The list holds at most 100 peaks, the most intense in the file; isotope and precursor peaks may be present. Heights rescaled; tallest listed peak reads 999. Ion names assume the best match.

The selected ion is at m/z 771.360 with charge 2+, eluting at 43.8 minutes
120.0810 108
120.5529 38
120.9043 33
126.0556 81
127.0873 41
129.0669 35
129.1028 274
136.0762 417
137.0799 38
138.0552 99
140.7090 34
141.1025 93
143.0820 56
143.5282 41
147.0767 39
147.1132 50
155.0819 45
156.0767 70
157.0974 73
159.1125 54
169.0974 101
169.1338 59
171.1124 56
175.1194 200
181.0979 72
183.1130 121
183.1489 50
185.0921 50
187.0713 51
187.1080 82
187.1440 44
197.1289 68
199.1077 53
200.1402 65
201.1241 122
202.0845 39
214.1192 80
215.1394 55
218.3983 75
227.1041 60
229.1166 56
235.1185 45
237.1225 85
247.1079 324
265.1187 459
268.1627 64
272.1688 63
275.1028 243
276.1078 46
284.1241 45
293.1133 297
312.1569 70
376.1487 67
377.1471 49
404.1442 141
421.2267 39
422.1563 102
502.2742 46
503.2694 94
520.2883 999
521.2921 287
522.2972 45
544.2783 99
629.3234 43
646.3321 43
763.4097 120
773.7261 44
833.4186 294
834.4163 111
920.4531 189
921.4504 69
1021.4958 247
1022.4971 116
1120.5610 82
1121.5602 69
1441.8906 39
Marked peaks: 175.1194 is y1, 520.2883 is y4, 833.4186 is y7, 920.4531 is y8, 1021.4958 is y9, 1120.5610 is y10, 293.1133 is b2, 422.1563 is b3, 502.2742 is y4-H2O, 275.1028 is b2-H2O, 404.1442 is b3-H2O, 265.1187 is a2, 157.0974 is int SP-CO, 171.1124 is int PT-CO, 181.0979 is int PT-H2O, 183.1130 is int VT-H2O, 185.0921 is int SP, 199.1077 is int PT, 201.1241 is int VT, 229.1166 is int EV, 120.0810 is immonium F, 136.0762 is immonium Y, 137.0799 is immonium Y M+1, 276.1078 is b2-H2O M+1, 521.2921 is y4 M+1, 522.2972 is y4 M+2, 834.4163 is y7 M+1, 921.4504 is y8 M+1, 1022.4971 is y9 M+1, 1121.5602 is y10 M+1
Likeliest peptide: EYEVTSPTDPTFR (almost certain)
Modified residues: none
Formula: C68H100N16O25
Calculated monoisotopic mass: 1540.7046 Da
Stretches of unproven order: E1-Y2, P7-D9, P10-F12

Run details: The sample: material: conidial surface peptides (trypsin shaving); medium: potato dextrose agar. Protease used: trypsin. Data acquired on Q Exactive HF.